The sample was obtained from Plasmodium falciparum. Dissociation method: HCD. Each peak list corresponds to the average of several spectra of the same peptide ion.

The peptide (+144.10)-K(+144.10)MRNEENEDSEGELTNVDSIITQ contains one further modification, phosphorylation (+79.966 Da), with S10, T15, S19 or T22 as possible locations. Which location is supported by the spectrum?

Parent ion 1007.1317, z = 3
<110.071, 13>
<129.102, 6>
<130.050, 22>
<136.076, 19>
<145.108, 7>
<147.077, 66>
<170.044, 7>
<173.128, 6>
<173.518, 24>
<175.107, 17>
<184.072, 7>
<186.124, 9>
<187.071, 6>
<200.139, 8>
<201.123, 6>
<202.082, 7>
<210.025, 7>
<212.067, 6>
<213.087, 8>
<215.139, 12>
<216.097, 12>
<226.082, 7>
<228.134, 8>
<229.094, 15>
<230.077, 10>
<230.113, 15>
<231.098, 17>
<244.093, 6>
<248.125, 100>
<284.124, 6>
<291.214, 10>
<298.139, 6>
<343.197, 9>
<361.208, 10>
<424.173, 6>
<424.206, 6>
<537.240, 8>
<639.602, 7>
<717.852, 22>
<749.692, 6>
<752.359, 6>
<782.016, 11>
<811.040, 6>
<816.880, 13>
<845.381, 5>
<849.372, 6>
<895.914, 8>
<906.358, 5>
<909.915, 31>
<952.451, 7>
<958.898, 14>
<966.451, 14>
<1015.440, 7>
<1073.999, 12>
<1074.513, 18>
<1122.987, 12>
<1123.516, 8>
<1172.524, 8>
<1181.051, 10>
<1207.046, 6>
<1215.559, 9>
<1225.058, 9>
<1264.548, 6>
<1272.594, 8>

Placement on S10 fits b13^2+ at 958.898 and b14^2+ at 1015.440; placement on T15 does not. Placement on S10 fits b13^2+ at 958.898, b16^2+ at 1122.987 and b17^2+ at 1172.524; placement on S19 does not. Putting the modification on S10 matches y2 at 248.125, b13^2+ at 958.898 and b16^2+ at 1122.987; putting it on T22 does not. The position is S10, as in (+144.10)-K(+144.10)MRNEENEDS(+79.97)EGELTNVDSIITQ.

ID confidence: 0.99
Ions assigned: 248.125 y2, 147.077 y1, 909.915 b13-H3PO4^2+, 130.050 y1-NH3, 717.852 b9^2+, 1074.513 b16-H3PO4^2+ iso1, 231.098 y2-NH3, 230.113 y2-H2O, 958.898 b13^2+, 966.451 b14-H3PO4^2+, 816.880 b11-H3PO4^2+, 1073.999 b16-H3PO4^2+, 215.139 LT internal, 216.097 TN internal, 1122.987 b16^2+, 361.208 y3, 1181.051 b18-H3PO4^2+, 343.197 y3-H2O, 1172.524 b17^2+, 1015.440 b14^2+, 145.108 whole tag, 226.082 NE-H2O internal, 752.359 b10-H3PO4^2+, 244.093 NE internal, 187.071 EG internal, 173.128 SI-CO internal, 1264.548 b19-H2O^2+, 201.123 SI internal, 845.381 b12-H3PO4^2+